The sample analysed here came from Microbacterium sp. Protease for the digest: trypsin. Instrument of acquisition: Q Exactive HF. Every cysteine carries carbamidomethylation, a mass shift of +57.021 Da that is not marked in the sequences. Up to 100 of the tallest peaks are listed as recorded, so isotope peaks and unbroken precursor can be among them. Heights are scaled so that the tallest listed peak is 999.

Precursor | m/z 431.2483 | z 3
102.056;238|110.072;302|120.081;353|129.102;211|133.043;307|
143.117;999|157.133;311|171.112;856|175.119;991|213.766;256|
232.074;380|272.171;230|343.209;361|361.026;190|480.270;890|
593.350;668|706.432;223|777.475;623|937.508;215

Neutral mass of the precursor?
With 1.00728 as the proton mass, (m/z − 1.00728) × 3 = 1290.723 Da.

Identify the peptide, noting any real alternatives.
IGLACALIHAPR
Posterior probability: 99%

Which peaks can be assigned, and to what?
110.072  immonium H
133.043  immonium C(cam)
143.117  a2
171.112  b2
175.119  y1
232.074  int. AC
272.171  y2
343.209  y3
480.270  y4
593.350  y5
706.432  y6
777.475  y7
937.508  y8